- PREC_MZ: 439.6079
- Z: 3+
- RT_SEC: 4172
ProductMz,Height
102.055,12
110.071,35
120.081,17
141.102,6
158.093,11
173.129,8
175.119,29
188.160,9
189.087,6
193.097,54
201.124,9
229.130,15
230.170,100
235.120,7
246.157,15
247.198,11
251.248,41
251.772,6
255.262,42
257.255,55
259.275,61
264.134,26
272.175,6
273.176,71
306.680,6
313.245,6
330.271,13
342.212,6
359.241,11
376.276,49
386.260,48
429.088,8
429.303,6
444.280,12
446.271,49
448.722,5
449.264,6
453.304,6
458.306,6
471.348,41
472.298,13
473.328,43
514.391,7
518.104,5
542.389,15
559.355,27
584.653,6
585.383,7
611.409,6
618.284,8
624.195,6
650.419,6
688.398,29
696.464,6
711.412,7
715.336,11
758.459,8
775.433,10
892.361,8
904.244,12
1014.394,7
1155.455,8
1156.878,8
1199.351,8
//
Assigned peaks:
- E immonium, 102.055
- y1-17, 158.093
- y1, 175.119
- y2-17, 229.130
- whole tag, 230.170
- y2, 246.157
- y3-17, 342.212
- y3, 359.241
- y4, 446.271
- b2, 471.348
- a3, 514.391
- b3, 542.389
- y5, 559.355
- b4-18, 611.409
- y6, 688.398
- b5, 758.459
- y7, 775.433
Suggested sequence: LK(+229.16)ASELSLAR (prob. 99%)
PTMs: a TMT 6/10/11-plex tag on K2; Elemental formula: C55[13C]4H106N15[15N]O17; Calculated mass: 1315.8026 Da; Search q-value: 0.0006; Taxon: Mytilus galloprovincialis

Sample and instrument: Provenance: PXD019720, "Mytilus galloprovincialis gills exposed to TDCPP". Organism(s): Mytilus galloprovincialis. Sample details: run type: fraction series; material: gills; mixed conditions: control, solvent control (acetone) and TDCPP 10 µg/L at 7 and 28 days; extract: high pH reversed-phase peptide fraction; fraction: fraction 3. enzyme=trypsin. The mass spectrometer used for acquisition was LTQ Orbitrap Elite.